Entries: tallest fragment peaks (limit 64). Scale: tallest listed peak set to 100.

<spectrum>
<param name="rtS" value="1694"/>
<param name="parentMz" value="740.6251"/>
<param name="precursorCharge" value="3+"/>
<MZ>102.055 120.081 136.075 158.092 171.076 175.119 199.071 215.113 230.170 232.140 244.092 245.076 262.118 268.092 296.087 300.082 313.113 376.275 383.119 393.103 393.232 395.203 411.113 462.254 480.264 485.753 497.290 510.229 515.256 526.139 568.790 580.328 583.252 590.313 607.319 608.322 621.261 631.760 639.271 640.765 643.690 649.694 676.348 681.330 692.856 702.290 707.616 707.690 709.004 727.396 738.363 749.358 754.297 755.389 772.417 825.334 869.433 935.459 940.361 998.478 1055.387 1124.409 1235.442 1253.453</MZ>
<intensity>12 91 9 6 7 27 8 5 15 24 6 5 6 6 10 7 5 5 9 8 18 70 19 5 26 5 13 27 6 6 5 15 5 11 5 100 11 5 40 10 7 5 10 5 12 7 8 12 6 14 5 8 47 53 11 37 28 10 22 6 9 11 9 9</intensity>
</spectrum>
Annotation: y1 (175.119), y2 (232.140), y3 (395.203), y4 (510.229), y5 (639.271), y6 (754.297), y7 (825.334), y8 (940.361), y9 (1055.387), b1 (393.232), b2 (480.264), b3 (608.322), b4 (755.389), b5 (869.433), b6 (998.478), y1-NH3 (158.092), y2-NH3 (215.113), y5-H2O (621.261), y10-H3PO4 (1124.409), y11-H3PO4 (1253.453), b2-H2O (462.254), b3-H2O (590.313), b4-NH3 (738.363), a3 (580.328), a4 (727.396), NE internal (244.092), DE internal (245.076), FN internal (262.118), immonium E (102.055), immonium F (120.081), immonium Y (136.075), cleaved tag (230.170)
Best hit: [TMT6plex]-YSQFNES[Phospho]DDADEDYGR (confidence 99%)
PTMs: a TMT 6/10/11-plex tag on the N-terminus and phosphorylation on S7; Elemental formula: C87[13C]4H128N22[15N]O40P; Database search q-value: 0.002; Protein's organism: Danio rerio; Precursor neutral mass: 2218.853 Da

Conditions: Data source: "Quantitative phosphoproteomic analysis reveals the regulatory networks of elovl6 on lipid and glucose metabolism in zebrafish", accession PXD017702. The material is from Danio rerio. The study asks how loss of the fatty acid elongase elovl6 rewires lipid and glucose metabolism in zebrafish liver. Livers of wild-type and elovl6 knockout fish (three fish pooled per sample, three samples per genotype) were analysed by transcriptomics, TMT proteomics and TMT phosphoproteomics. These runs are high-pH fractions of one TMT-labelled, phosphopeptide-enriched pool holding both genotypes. Recorded for this sample: material: liver; extract: IMAC phosphopeptide enrichment; tmt mix: wild type and elovl6 knockout livers. Peptides were generated by digestion with trypsin. Instrument used: Q Exactive Plus. Fragmentation used: HCD.